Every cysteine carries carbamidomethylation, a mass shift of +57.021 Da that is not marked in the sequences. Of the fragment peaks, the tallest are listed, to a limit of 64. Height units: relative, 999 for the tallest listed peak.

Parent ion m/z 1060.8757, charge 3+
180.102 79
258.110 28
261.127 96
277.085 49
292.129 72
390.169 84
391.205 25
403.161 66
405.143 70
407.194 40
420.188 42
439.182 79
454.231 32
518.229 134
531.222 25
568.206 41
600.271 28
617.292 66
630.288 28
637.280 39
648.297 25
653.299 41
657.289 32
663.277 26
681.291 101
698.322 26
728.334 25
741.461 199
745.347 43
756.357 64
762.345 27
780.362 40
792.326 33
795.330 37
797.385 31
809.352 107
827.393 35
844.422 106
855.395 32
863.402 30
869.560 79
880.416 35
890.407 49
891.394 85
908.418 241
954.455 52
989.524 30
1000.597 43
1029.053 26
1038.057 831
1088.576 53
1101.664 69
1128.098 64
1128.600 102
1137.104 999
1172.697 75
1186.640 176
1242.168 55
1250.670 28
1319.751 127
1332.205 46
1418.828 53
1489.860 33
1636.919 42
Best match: LM(ox)EQYQVPTPPEDFAVFATMKPSIVAVR (99%)
Modified residues: oxidation on M2
Molecular formula: C145H226N34O42S2
Calculated mass: 3179.6035 Da
Intensity explained: 84%
Backbone bonds with an ion: 16 of 27
From protein: Dynein axonemal heavy chain 6 (DNAH6, Q9C0G6)
Protein positions: 760-787
Order not shown by the fragments: L1-M2, P11-D13, F17-T19, P22-R28
Peaks accounted for: {"y_21^2": 1137.104, "y_19^2": 1038.057, "b_7": 908.418, "y_7": 741.461, "y_22^2": 1186.640, "b_4": 518.229, "y_12": 1319.751, "b_6": 809.352, "b_7-64": 844.422, "y_21-17^2": 1128.600, "b_5": 681.291, "b_2": 261.127, "b_7-17": 891.394, "b_3": 390.169, "internal PPED": 439.182, "y_8": 869.560, "internal QY": 292.129, "internal M(ox)EQ": 405.143, "b_5-64": 617.292, "y_21-18^2": 1128.098, "y_23-17^2": 1242.168, "y_20^2": 1088.576, "y_13": 1418.828, "internal M(ox)E": 277.085, "b_7-18": 890.407, "y_24^2": 1332.205, "b_6-64": 745.347, "y_9": 1000.597, "y_15": 1636.919, "internal QYQ": 420.188, "a_5": 653.299, "internal M(ox)EQY": 568.206, "internal PTPPED": 637.280, "b_6-17": 792.326, "y_14": 1489.860, "internal PPEDFA": 657.289, "b_4-64": 454.231, "y_18^2": 989.524, "internal EQ": 258.110, "y_23^2": 1250.670, "y_19-18^2": 1029.053, "b_5-18": 663.277}

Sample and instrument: Species: Homo sapiens. Proteolysis was carried out with trypsin. Precursor fragmentation: HCD.